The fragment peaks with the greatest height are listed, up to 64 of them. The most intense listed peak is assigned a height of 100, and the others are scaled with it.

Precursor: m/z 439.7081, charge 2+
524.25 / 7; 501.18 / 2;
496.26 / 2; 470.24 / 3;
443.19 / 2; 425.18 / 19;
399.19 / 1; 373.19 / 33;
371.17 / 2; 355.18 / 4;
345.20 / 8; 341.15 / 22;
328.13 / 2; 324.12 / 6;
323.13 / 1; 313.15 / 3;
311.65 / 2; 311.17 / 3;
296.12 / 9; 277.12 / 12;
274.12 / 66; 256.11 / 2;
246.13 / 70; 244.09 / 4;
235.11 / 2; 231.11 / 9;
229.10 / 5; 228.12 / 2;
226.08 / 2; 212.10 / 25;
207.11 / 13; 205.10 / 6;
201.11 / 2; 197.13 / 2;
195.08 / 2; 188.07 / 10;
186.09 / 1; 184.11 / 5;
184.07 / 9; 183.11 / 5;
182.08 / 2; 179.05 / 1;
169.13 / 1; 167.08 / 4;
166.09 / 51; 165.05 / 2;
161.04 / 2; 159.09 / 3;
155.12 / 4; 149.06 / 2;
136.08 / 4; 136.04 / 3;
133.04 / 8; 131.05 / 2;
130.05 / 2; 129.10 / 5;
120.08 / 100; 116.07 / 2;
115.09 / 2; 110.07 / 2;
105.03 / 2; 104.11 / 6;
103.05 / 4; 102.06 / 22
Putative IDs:
  C[Carbamidomethyl]IVPNEF [0.90]
PTMs: carbamidomethylation on C1; Calculated mass: 877.4004 Da; Bonds covered: 4 of 6; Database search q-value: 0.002; Measured neutral mass: 877.402 Da; Stretches of unproven order: C1-I2, N5-E6
Peak annotations:
102.06	E immonium
120.08	F immonium
133.04	a1
166.09	y1
169.13	internal VP-CO
184.11	internal PN-CO
197.13	internal VP
212.10	internal PN
226.08	internal NE-H2O
244.09	internal NE
246.13	a2
256.11	b2-H2O
274.12	b2
277.12	y2-H2O
311.17	internal VPN
323.13	internal PNE-H2O
341.15	internal PNE
345.20	a3
355.18	b3-H2O
373.19	b3
470.24	b4

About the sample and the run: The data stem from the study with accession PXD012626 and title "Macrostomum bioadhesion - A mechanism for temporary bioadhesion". Source organism: Macrostomum lignano. Sample conditions: strain: DV1; material: tail tissue; extract: deglycosylated. Enzyme: Lys-N. Mass spectrometer: Q Exactive. Fragmentation method: HCD.